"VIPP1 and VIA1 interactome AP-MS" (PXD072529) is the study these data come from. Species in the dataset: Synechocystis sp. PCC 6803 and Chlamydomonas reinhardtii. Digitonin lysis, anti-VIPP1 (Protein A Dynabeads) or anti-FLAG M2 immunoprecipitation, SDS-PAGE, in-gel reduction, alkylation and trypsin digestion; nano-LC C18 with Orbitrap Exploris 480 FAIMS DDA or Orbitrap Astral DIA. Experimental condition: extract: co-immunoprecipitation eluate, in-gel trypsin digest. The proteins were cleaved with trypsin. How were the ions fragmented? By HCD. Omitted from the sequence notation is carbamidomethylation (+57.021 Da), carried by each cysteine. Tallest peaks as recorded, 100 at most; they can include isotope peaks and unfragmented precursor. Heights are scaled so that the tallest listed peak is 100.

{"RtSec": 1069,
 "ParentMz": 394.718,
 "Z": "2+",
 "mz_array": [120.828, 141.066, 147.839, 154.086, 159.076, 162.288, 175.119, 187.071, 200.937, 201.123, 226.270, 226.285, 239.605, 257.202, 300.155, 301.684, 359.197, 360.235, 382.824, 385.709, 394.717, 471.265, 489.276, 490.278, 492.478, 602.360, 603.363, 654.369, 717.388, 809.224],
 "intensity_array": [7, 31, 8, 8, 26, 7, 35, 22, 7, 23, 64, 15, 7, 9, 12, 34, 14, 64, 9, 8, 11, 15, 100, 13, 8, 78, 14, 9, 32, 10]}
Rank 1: ADLEGKR - 0.99
Modifications: none
Elemental formula: C32H57N11O12
Monoisotopic mass: 787.4188 Da
Explained intensity: 68%
Bonds covered: 5 of 6
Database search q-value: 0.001
Neutral mass: 787.421 Da
Residues whose order the peaks leave open: G5-K6
Annotated peaks: 159.076 is a2, 175.119 is y1, 187.071 is b2, 300.155 is b3, 301.684 is y5^2, 359.197 is y6^2, 360.235 is y3, 385.709 is p-18^2, 394.717 is p^2, 471.265 is y4-18, 489.276 is y4, 490.278 is y4 isotope, 602.360 is y5, 603.363 is y5 isotope, 717.388 is y6